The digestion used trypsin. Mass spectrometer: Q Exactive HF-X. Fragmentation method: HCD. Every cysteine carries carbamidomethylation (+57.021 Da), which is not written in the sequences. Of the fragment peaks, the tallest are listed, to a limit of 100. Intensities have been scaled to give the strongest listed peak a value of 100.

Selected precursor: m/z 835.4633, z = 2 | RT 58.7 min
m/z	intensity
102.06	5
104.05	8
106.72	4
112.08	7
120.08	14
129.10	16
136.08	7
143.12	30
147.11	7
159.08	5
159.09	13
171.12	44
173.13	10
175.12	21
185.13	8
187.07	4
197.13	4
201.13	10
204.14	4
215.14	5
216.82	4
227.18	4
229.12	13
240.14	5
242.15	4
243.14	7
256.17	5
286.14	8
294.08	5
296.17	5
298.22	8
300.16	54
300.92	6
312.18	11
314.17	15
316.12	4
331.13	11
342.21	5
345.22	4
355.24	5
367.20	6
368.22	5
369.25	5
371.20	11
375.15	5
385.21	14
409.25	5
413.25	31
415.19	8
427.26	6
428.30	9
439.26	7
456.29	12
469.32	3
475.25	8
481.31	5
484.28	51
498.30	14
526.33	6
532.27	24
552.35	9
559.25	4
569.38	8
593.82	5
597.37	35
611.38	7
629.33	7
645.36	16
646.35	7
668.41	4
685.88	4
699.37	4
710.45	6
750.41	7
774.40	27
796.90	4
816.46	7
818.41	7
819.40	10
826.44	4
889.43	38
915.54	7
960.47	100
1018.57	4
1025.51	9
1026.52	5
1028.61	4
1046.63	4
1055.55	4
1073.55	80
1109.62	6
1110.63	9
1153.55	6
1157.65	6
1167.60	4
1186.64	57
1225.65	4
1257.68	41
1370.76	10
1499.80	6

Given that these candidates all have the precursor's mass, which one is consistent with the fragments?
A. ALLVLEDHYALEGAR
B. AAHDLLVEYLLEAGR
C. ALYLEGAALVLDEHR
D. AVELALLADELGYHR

Choice D, AVELALLADELGYHR.

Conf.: very strong
Assignments: 102.06 (immonium E), 136.08 (immonium Y), 143.12 (a2+), 159.08 (int AD-CO), 171.12 (b2+), 175.12 (y1+), 185.13 (int LA), 187.07 (int AD), 201.13 (int VE-CO), 215.14 (int EL-CO), 227.18 (int LL), 229.12 (int VE), 243.14 (int EL), 296.17 (int ELA-H2O), 298.22 (int LAL), 300.16 (b3+), 312.18 (y2+), 314.17 (int ELA), 316.12 (int ADE), 342.21 (int VEL), 369.25 (int ALLA), 413.25 (b4+), 415.19 (int DELG), 427.26 (int ELAL), 456.29 (a5+), 475.25 (y3+), 484.28 (b5+), 532.27 (y4+), 593.82 (y10++), 597.37 (b6+), 645.36 (y5+), 685.88 (y12++), 710.45 (b7+), 750.41 (y13++), 774.40 (y6+), 889.43 (y7+), 960.47 (y8+), 1055.55 (y9-H2O+), 1073.55 (y9+), 1186.64 (y10+), 1257.68 (y11+), 1370.76 (y12+), 1499.80 (y13+)